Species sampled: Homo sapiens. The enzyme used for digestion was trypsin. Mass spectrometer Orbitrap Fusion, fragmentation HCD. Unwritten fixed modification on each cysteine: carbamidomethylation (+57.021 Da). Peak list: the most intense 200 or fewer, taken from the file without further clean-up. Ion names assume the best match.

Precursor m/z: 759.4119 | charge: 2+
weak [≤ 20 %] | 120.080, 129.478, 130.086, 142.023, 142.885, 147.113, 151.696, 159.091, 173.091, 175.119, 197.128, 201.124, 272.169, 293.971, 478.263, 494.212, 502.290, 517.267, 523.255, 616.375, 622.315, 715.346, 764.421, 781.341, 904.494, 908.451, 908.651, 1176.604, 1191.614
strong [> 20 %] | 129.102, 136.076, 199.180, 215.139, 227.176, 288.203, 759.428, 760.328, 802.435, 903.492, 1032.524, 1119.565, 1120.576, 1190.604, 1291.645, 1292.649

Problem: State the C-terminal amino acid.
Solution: It is arginine (R).

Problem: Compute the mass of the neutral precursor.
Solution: The neutral mass is 1516.809 Da, from (m/z − 1.00728) × 2.

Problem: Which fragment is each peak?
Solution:
175.119	y1 +R
616.375	y5
802.435	y7 +GE
903.492	y8 +T
1032.524	y9 +E
1119.565	y10 +S
1190.604	y11 +A
1291.645	y12 +T
227.176	b2 +LI
199.180	a2
173.091	internal-TA
197.128	internal-IT-H2O
201.124	internal-IS
215.139	internal-IT
904.494	y8 13C
1120.576	y10 13C
1191.614	y11 13C
1292.649	y12 13C

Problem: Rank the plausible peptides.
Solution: LITASETGEQLISR - 0.99

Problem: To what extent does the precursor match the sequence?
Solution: Calculated m/z 759.4121 implies an error of -0.3 ppm.

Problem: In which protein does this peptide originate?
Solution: Tetratricopeptide repeat protein 28 (TTC28, Q96AY4), residues 1838 to 1851.